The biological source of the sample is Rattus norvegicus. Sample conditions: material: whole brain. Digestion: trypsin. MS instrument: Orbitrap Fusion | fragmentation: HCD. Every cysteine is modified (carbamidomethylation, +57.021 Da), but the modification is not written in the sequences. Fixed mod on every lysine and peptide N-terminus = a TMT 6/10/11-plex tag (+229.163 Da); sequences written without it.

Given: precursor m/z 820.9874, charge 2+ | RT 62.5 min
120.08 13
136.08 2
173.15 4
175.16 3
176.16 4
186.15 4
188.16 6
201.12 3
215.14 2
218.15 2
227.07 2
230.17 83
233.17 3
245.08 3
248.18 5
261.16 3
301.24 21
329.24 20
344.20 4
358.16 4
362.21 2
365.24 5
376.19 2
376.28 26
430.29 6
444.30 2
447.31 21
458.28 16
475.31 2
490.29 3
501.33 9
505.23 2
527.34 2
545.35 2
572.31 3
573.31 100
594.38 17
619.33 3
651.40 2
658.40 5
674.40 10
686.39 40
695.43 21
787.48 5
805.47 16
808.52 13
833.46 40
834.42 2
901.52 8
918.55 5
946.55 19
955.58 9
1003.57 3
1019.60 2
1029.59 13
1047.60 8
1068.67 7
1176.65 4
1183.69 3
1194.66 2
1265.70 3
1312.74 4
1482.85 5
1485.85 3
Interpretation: VEDLFLTFAK
P(correct): 99%
Mods: only the fixed ones
Molecular formula: C73[13C]8H127N13[15N]2O20
Calculated monoisotopic mass: 1639.9591 Da
Cleavages seen: 9 of 9
Precursor neutral mass: 1639.960 Da
Order not fixed by the main ion series: none
Explained peaks: 376.28 (y(1)), 447.31 (y(2)), 594.38 (y(3)), 695.43 (y(4)), 808.52 (y(5)), 955.58 (y(6)), 1068.67 (y(7)), 1183.69 (y(8)), 1312.74 (y(9)), 329.24 (b(1)), 458.28 (b(2)), 573.31 (b(3)), 686.39 (b(4)), 833.46 (b(5)), 946.55 (b(6)), 1047.60 (b(7)), 1194.66 (b(8)), 1265.70 (b(9)), 1029.59 (b(7)-H2O), 1176.65 (b(8)-H2O), 301.24 (a(1)), 430.29 (a(2)), 658.40 (a(4)), 805.47 (a(5)), 918.55 (a(6)), 1019.60 (a(7)), 215.14 (int. LT), 227.07 (int. ED-H2O), 233.17 (int. LF-CO), 245.08 (int. ED), 261.16 (int. LF), 344.20 (int. FLT-H2O), 358.16 (int. EDL), 362.21 (int. FLT), 376.19 (int. DLF), 505.23 (int. EDLF), 120.08 (imm F), 230.17 (cleaved tag)